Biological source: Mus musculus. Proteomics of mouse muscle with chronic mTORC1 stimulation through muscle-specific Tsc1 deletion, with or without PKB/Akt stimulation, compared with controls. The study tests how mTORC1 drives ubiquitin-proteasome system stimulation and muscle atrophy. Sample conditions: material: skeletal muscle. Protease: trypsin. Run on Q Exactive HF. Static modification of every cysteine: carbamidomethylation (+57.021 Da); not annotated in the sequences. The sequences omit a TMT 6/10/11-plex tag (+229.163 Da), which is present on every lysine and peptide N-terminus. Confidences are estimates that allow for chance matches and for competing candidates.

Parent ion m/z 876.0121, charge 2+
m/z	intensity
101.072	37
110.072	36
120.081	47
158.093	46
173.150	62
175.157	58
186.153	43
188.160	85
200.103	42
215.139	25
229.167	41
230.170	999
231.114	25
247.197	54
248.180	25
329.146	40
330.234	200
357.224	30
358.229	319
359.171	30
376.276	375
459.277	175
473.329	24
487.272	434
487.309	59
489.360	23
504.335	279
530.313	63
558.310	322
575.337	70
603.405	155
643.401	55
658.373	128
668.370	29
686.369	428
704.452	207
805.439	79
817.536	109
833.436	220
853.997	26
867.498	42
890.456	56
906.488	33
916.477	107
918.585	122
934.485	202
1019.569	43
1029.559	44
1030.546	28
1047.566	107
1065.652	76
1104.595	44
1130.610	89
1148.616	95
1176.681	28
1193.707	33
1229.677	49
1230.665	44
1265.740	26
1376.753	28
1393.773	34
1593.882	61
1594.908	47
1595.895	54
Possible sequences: {"QEAQFTLTVQK": "near certain, 99%"}
Theoretical neutral mass: 1750.0031 Da
Error: +3.7 ppm
Explained intensity: 84%
Cleavages seen: 10 of 10
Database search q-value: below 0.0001
From protein: Titin (Ttn, A2ASS6)
Species: Mus musculus
Observed mass: 1750.010 Da
Stretches of unproven order: none
Peak annotations: y1+ +K 376.276 | y2+ +Q 504.335 | y3+ +V 603.405 | y4+ +T 704.452 | y5+ +L 817.536 | y6+ +T 918.585 | y7+ +F 1065.652 | y8+ +Q 1193.707 | b1+ +Q 358.229 | b2+ +E 487.272 | b3+ +A 558.310 | b4+ +Q 686.369 | b5+ +F 833.436 | b6+ +T 934.485 | b7+ +L 1047.566 | b8+ +T 1148.616 | y2-NH3+ 487.309 | y8-NH3+ 1176.681 | y10-NH3+ 1376.753 | b6-H2O+ 916.477 | b7-H2O+ 1029.559 | b7-NH3+ 1030.546 | b8-H2O+ 1130.610 | b9-H2O+ 1229.677 | b9-NH3+ 1230.665 | a1+ 330.234 | a2+ 459.277 | a3+ 530.313 | a4+ 658.373 | a5+ 805.439 | a6+ 906.488 | a7+ 1019.569 | precursor-NH3++ 867.498 | internal AQ 200.103 | internal TL 215.139 | internal EAQ 329.146 | imm Q 101.072 | imm F 120.081 | tag ion 230.170